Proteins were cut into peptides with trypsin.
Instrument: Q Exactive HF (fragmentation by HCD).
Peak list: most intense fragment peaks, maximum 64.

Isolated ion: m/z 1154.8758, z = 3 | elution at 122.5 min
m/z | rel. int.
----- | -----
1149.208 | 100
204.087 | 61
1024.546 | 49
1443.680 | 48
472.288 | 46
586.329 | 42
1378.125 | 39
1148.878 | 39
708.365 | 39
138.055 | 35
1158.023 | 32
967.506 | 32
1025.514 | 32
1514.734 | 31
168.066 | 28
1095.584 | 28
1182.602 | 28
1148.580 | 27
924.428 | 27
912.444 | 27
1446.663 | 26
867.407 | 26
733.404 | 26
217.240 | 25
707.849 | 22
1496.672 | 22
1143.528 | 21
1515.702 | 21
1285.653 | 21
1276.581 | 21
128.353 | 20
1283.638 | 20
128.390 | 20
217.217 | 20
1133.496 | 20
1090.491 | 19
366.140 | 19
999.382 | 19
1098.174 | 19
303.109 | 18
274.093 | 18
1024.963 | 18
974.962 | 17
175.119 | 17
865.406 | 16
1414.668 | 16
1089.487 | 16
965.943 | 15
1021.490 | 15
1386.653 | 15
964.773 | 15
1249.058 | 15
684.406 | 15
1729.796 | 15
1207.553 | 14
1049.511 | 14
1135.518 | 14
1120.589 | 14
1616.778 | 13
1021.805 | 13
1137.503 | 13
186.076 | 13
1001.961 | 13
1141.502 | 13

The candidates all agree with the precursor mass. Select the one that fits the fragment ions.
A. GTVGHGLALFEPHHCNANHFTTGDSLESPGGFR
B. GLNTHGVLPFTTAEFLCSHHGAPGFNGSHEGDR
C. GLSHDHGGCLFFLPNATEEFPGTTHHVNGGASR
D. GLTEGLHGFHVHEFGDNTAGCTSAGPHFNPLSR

GLTEGLHGFHVHEFGDNTAGCTSAGPHFNPLSR, listed as D. Matched b and y ions per candidate: 1 for A, 1 for B, 2 for C and 31 for D.

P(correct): 99%
Peaks accounted for:
y1 175.12
y4 472.29
y5 586.33
y6 733.40
y8 967.51
y9 1024.55
y10 1095.58
y11 1182.60
y12 1283.64
y13 1386.65
y14 1443.68
y15 1514.73
y17 1729.80
y17^2+ 865.41
y20^2+ 1024.96
y21^2+ 1089.49
y22^2+ 1158.02
y23^2+ 1207.55
y26^2+ 1378.13
y27^2+ 1446.66
y31^3+ 1098.17
b7 708.37
b9 912.44
b10 1049.51
b11 1148.58
b12 1285.65
b13 1414.67
b13^2+ 707.85
b16^2+ 867.41
b17^2+ 924.43
b18^2+ 974.96
b21^2+ 1090.49
b18-18^2+ 965.94
b19-17^2+ 1001.96
a11 1120.59
precursor-18^3+ 1148.88
precursor-17^3+ 1149.21